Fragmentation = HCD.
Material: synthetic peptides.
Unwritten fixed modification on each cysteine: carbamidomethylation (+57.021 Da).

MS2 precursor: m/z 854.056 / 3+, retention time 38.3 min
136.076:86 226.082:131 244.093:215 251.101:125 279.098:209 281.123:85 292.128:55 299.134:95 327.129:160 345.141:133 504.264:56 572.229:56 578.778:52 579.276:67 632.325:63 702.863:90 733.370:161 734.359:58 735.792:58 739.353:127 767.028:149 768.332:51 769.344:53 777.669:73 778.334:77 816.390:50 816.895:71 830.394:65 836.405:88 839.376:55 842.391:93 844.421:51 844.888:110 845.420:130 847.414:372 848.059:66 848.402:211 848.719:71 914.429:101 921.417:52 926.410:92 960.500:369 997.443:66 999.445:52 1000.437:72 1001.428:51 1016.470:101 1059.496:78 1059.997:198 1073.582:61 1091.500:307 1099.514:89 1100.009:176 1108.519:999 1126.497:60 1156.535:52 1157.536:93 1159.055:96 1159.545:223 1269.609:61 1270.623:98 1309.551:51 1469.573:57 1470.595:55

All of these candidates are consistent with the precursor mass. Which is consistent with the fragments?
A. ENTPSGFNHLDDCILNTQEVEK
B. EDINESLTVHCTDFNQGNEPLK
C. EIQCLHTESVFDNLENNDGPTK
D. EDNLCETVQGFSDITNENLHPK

Option A: ENTPSGFNHLDDCILNTQEVEK.

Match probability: 0.99
Explained peaks:
b2-H2O	226.08
b2	244.09
internal-SGF	292.13
b3-H2O	327.13
b3	345.14
y4	504.26
y5	632.33
y6	733.37
b13-NH3++	735.79
y7-NH3	830.39
y7	847.41
precursor-H2O+++	848.06
y14-H2O++	848.40
y15++	914.43
y8	960.50
y17++	1016.47
y18++	1060.00
y9	1073.58
y19-H2O++	1099.51
y19-NH3++	1100.01
y19++	1108.52
y20++	1159.06
b12-H2O	1309.55
b13-H2O	1469.57